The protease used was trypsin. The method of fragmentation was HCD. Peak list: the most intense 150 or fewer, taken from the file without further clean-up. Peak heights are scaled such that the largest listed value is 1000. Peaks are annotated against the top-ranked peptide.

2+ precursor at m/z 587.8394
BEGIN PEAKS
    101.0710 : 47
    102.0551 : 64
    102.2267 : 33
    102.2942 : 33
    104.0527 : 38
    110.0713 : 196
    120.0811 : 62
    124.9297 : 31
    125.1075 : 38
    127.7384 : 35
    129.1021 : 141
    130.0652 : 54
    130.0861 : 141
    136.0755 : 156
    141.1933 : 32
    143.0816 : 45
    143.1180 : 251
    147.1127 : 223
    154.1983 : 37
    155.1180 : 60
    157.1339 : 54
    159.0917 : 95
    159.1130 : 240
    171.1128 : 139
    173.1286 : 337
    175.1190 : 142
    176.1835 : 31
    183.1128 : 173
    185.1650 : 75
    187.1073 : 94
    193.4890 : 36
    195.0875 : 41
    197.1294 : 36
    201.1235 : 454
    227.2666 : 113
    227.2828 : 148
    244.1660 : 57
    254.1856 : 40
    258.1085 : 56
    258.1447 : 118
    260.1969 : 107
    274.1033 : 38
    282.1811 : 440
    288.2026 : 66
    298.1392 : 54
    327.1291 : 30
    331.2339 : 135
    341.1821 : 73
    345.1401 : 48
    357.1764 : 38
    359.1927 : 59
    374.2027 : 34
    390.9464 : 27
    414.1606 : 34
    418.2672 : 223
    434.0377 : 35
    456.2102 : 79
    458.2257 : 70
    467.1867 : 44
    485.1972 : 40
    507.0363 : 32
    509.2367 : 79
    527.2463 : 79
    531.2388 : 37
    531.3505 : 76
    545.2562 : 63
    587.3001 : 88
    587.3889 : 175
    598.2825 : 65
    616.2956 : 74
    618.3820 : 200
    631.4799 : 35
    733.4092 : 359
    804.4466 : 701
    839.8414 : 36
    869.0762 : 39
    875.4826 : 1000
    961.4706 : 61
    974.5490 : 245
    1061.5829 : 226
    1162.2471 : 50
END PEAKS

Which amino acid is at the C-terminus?
Residue: lysine (K).

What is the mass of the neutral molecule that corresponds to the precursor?
With 1.00728 as the proton mass, (m/z − 1.00728) × 2 = 1173.664 Da.

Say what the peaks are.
{"147.11": "y1+ +K", "260.20": "y2+ +I", "331.23": "y3+ +A", "418.27": "y4+ +S", "531.35": "y5+ +L", "618.38": "y6+ +S", "733.41": "y7+ +D", "804.45": "y8+ +A", "875.48": "y9+ +A", "974.55": "y10+ +V", "1061.58": "y11+ +S", "201.12": "b2+ +LS", "129.10": "y1-H2O+", "130.09": "y1-NH3+", "183.11": "b2-H2O+", "282.18": "b3-H2O+", "173.13": "a2+", "143.08": "internal-AA", "143.12": "internal-VA-CO", "159.11": "internal-SV-CO", "171.11": "internal-VA", "187.11": "internal-SV", "258.11": "internal-AAD", "258.14": "internal-SVA", "274.10": "internal-ADS", "345.14": "internal-AADS", "357.18": "internal-VAAD", "359.19": "internal-SLSA"}

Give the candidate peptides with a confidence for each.
1) LSVAADSLSAIK, 0.99

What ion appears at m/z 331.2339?
The peak at m/z 331.2339 is y3+: the last 3 residues (AIK), charge 1+.

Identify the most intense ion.
m/z 875.4826 is due to y9+, that is, the last 9 residues (AADSLSAIK), charge 1+.

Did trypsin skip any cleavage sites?
Missed sites: 0.

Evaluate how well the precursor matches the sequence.
We calculate m/z 587.8375, so the error is +3.2 ppm.